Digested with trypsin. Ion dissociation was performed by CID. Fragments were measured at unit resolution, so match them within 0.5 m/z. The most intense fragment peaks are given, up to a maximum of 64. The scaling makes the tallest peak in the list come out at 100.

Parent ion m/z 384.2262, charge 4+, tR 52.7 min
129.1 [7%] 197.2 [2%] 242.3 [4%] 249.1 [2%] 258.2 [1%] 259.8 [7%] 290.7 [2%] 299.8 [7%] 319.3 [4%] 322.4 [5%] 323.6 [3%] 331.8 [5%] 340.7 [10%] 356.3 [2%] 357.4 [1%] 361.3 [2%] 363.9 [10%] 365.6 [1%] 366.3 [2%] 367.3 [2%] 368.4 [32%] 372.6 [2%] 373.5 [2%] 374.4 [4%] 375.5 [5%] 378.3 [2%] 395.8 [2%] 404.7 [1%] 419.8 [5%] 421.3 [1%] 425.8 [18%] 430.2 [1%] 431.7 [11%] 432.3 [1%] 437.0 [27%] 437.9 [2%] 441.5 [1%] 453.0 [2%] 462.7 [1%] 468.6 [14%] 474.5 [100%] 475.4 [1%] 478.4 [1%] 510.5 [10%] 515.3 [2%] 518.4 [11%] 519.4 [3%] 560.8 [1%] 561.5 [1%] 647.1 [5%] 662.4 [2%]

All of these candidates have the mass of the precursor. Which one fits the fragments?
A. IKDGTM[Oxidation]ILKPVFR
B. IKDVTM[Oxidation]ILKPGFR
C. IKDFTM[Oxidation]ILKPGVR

Pick A, IKDGTM[Oxidation]ILKPVFR.

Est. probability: 0.99
Interpreted peaks: 474.5 is y12^3, 368.4 is y9-18^3, 437.0 is y7^2, 425.8 is y11-18^3, 468.6 is y12-18^3, 431.7 is y11^3, 518.4 is y4, 510.5 is y8^2, 340.7 is y8^3, 259.8 is y4^2, 647.1 is y11^2, 322.4 is y2, 331.8 is b6^2, 242.3 is b2, 519.4 is y4 isotope, 515.3 is b5